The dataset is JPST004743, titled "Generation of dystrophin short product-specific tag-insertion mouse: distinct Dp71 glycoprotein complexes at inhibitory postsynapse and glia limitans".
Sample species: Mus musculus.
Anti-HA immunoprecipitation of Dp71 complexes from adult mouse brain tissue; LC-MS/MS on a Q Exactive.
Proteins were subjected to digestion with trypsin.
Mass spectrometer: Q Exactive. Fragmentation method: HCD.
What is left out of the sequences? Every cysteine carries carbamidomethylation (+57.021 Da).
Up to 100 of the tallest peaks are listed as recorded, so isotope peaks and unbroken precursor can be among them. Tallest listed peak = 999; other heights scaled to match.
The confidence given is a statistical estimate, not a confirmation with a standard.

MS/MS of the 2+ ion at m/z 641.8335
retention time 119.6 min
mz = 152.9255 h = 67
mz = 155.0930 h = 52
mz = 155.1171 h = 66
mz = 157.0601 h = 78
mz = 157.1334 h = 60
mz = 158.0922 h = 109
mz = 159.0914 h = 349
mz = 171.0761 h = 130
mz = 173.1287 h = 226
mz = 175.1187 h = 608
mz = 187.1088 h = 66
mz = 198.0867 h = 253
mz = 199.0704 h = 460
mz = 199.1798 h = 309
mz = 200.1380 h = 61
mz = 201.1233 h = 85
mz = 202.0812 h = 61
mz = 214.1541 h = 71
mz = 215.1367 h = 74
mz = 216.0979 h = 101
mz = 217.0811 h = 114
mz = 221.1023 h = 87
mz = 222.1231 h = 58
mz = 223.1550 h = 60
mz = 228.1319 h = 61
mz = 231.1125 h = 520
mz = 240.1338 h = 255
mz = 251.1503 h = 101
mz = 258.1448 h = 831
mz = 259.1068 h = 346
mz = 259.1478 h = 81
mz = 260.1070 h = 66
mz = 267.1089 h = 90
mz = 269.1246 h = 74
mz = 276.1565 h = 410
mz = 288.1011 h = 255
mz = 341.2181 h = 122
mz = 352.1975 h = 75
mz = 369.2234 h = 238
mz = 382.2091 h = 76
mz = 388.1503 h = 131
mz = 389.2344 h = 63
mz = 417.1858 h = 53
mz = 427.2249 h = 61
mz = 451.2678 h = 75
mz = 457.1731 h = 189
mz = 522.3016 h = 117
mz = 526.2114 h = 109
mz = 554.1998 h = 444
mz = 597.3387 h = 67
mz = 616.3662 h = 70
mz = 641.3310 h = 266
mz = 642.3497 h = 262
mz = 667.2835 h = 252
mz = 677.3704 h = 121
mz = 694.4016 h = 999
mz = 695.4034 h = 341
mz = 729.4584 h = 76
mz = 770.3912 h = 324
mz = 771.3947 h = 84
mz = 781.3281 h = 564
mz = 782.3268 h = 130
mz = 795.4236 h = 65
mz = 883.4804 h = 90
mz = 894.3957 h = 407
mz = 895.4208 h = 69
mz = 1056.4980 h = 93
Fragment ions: y2 = 276.1565, y3 = 389.2344, y5 = 616.3662, y6 = 729.4584, b2 = 288.1011, b4 = 554.1998, b5 = 667.2835, b6 = 781.3281, b7 = 894.3957, y2-H2O = 258.1448, a2 = 260.1070, internal LNL = 341.2181, y2-H2O isotope = 259.1478, b6 isotope = 782.3268
Possible identities:
- [Formyl]-VCEHLNLLEK (90%)
Molecular formula: C55H91N15O18S
Theoretical neutral mass: 1281.6387 Da
Cleavages seen: 6 of 9
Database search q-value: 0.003